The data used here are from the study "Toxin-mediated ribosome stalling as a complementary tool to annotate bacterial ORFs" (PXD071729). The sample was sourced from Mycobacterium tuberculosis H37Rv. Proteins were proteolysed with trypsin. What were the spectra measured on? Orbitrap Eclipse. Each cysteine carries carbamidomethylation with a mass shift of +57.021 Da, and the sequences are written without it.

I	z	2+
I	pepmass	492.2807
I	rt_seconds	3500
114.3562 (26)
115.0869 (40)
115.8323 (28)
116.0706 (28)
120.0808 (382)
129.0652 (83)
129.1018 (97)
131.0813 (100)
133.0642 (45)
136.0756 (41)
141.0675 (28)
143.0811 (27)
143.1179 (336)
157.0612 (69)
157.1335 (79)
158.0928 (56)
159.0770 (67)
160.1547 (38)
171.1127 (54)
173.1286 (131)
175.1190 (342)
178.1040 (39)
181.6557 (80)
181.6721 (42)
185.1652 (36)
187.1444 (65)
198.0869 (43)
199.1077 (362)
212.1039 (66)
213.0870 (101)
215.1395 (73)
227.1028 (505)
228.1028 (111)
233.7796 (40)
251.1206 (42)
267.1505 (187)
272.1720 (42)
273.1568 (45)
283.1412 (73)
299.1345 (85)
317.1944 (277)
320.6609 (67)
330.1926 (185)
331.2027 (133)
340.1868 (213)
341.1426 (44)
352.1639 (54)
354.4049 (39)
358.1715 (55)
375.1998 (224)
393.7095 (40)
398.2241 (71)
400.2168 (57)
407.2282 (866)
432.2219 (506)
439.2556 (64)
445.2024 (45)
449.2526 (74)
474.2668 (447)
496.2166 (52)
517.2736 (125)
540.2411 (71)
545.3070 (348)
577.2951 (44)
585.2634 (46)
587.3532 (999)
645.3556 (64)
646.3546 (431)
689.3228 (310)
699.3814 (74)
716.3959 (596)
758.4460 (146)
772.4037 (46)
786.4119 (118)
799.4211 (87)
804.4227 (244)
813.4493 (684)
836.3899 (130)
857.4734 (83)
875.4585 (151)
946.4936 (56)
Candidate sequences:
- AVPELVAER	99%
Theoretical neutral mass: 982.5447 Da | Intensity explained: 40% | Bonds covered: 6 of 8 | Species: Mycobacterium tuberculosis
Interpreted peaks: 587.35 -> y5 | 407.23 -> y7 2+ | 813.45 -> y7 | 716.40 -> y6 | 474.27 -> y4 | 175.12 -> y1 | 143.12 -> a2 | 375.20 -> y3 | 340.19 -> internal PEL | 398.22 -> y7-H2O 2+ | 439.26 -> internal VPEL | 158.09 -> y1-NH3 | 358.17 -> y3-NH3 | 171.11 -> b2
Another precursor seems to contribute: GASSAASAASATIDAAR (3+, m/z 493.25): 129.07 -> b2 | 317.19 -> y3 | 432.22 -> y4 | 445.20 -> b6 | 545.31 -> y5 | 646.35 -> y6 | 804.42 -> y8 | 875.46 -> y9 | 946.49 -> y10